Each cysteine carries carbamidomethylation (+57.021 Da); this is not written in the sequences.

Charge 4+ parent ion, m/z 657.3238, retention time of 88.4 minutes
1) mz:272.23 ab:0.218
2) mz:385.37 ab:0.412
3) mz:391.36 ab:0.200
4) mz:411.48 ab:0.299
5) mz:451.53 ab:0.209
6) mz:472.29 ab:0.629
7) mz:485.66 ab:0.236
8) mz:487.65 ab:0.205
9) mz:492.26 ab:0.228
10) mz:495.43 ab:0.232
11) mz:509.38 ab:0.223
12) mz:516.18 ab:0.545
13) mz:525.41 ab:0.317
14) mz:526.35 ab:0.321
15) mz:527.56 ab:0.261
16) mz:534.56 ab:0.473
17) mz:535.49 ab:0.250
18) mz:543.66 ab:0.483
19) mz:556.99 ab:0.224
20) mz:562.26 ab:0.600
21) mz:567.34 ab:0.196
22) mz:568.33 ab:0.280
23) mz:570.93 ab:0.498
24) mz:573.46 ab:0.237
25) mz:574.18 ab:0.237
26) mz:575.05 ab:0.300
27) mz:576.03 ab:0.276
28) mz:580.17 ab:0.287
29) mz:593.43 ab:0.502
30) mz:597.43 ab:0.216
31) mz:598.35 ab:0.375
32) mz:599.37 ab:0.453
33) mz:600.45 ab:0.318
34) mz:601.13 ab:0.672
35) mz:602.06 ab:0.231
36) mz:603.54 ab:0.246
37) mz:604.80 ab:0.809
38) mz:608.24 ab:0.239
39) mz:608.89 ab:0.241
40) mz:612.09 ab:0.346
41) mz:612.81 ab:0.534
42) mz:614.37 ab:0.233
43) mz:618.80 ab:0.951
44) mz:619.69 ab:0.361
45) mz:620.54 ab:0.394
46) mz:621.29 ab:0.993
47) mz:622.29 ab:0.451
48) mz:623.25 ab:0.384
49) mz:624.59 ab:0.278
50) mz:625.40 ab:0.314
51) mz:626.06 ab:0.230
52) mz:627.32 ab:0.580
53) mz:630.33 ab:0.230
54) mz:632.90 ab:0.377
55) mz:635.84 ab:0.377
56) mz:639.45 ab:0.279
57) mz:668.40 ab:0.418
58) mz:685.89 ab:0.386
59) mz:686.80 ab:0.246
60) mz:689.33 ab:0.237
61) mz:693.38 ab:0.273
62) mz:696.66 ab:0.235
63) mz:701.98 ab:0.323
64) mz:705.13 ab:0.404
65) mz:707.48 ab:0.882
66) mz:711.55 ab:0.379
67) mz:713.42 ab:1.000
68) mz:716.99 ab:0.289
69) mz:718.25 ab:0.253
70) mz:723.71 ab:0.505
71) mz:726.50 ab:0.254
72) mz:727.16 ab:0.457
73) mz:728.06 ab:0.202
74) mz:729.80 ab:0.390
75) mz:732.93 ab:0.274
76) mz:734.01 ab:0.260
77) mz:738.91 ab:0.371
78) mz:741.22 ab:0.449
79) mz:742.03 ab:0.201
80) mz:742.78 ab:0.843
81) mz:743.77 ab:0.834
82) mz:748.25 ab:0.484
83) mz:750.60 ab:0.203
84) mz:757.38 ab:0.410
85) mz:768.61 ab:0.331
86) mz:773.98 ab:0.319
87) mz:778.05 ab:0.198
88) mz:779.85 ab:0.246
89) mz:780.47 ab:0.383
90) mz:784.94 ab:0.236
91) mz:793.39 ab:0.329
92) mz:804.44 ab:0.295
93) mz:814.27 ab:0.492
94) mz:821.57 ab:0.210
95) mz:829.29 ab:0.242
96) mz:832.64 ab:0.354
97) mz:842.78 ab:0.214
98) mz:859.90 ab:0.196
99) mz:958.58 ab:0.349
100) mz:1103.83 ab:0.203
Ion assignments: 272.23 (y2); 385.37 (y3); 472.29 (y4); 757.38 (y7); 556.99 (y10++); 685.89 (y12++); 829.29 (y15++); 958.58 (y17++); 598.35 (b6); 693.38 (b13++ or b7-H2O)
Candidate peptides: {"QADVALLEETADEEEPELTASLPR": "confident, 99%"}
Molecular formula: C111H180N28O45; Precursor mass error: +0.1 ppm; Matched intensity: 10%; Backbone bonds with an ion: 9 of 23; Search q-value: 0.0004; Observed mass: 2625.266 Da

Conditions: The sample originates from Homo sapiens. The sample: strain: 38HK (HPV38 E6/E7-transformed keratinocytes); material: nuclear protein extract; extract: tandem affinity purification (IgG then calmodulin). Cleavage enzyme: trypsin. Acquisition: CID on LTQ Orbitrap Elite. Expect fragment mass errors of up to 0.5 m/z.